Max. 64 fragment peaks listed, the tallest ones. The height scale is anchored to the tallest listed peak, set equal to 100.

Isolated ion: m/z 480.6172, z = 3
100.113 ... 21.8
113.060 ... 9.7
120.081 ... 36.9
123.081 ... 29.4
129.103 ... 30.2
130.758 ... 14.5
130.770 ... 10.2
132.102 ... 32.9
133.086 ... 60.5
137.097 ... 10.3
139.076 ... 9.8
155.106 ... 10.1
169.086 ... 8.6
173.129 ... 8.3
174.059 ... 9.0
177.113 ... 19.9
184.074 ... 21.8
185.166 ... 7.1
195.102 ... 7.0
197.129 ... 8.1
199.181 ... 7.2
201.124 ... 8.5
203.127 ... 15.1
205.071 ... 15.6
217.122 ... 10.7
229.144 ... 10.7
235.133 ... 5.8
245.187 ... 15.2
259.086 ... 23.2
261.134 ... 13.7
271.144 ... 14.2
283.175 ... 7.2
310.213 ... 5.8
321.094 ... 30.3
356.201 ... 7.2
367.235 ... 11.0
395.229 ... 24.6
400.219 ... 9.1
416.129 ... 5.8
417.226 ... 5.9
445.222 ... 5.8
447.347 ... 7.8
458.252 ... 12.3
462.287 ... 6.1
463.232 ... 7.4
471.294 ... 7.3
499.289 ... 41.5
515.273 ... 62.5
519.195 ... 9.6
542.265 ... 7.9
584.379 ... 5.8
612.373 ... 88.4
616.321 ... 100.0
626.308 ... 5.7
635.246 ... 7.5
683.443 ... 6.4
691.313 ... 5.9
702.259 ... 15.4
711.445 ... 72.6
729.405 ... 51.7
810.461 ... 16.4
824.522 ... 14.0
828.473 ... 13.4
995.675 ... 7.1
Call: KGDVVIVLTGWRP, probability 0.99
PTMs: none
Chemical formula: C67H110N18O17
From protein: Pyruvate kinase PKM (PKM, P14618)
Organism: Homo sapiens
Residues the ladder does not order: K1-V4, W11-P13
Peak annotations:
458.25: y3
515.27: y4
616.32: y5
729.41: y6
828.47: y7
400.22: b4
499.29: b5
612.37: b6
711.45: b7
824.52: b8
356.20: y6-18(2+)
810.46: y7-18
471.29: a5
584.38: a6
683.44: a7

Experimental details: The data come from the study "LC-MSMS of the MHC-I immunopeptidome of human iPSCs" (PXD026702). This sample is of Homo sapiens origin. Conditions of this sample: strain: Fibro-iPSC; material: cells; treatment: untreated; extract: MHC class I immunoprecipitation (W6/32). The spectra come from peptides that were not subjected to protease digestion. The mass spectrometer used for acquisition was Q Exactive HF.